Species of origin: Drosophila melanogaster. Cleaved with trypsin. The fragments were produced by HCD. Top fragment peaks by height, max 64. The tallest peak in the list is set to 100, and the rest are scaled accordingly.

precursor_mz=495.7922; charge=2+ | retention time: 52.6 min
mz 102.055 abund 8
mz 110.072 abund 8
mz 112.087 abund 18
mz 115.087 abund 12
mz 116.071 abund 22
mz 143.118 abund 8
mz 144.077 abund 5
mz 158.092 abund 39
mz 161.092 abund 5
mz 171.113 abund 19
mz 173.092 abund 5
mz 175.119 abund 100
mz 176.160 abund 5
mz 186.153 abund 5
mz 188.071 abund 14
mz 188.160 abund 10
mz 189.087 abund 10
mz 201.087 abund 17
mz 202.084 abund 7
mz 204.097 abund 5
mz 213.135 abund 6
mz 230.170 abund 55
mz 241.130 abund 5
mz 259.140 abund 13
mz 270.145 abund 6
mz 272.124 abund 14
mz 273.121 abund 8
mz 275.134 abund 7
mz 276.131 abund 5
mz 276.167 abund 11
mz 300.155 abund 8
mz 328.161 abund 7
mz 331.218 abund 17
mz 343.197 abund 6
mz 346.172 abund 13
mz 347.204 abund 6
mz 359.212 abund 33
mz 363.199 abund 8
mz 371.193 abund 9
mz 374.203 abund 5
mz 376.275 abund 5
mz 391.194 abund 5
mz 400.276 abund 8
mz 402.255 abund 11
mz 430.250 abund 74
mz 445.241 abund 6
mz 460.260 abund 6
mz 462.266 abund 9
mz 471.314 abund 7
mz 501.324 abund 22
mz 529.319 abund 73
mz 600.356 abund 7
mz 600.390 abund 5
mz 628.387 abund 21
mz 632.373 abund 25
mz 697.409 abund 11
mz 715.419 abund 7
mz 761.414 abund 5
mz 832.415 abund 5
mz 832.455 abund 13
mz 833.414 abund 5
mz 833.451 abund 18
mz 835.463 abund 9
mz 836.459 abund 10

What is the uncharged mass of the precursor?
Using (m/z − 1.00728) × 2, the mass is 989.570 Da.

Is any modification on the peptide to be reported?
Yes; a TMT 6/10/11-plex tag on the N-terminus.

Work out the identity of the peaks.
- 175.119: y1
- 276.167: y2
- 363.199: y3
- 462.266: y4
- 632.373: y6
- 359.212: b1
- 430.250: b2
- 529.319: b3
- 628.387: b4
- 715.419: b5
- 158.092: y1-NH3
- 259.140: y2-NH3
- 346.172: y3-NH3
- 445.241: y4-NH3
- 697.409: b5-H2O
- 331.218: a1
- 402.255: a2
- 501.324: a3
- 600.390: a4
- 143.118: internal AV-CO
- 161.092: internal ST-CO
- 171.113: internal AV
- 189.087: internal ST
- 102.055: Imm-E
- 112.087: Imm-R-NH3
- 230.170: intact tag

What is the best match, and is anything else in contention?
(+229.16)-EAVVSTR, probability 99%

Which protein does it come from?
U6 snRNA-associated Sm-like protein LSm2 (Dmel\CG10418, Q9VTW6), residues 89 to 95.

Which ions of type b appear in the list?
b1, b2, b3, b4 and b5.

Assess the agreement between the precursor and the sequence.
Against the calculated m/z of 495.7927, the error is -1.0 ppm.

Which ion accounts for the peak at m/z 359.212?
m/z 359.212 = b1; the first residue (E), charge 1+.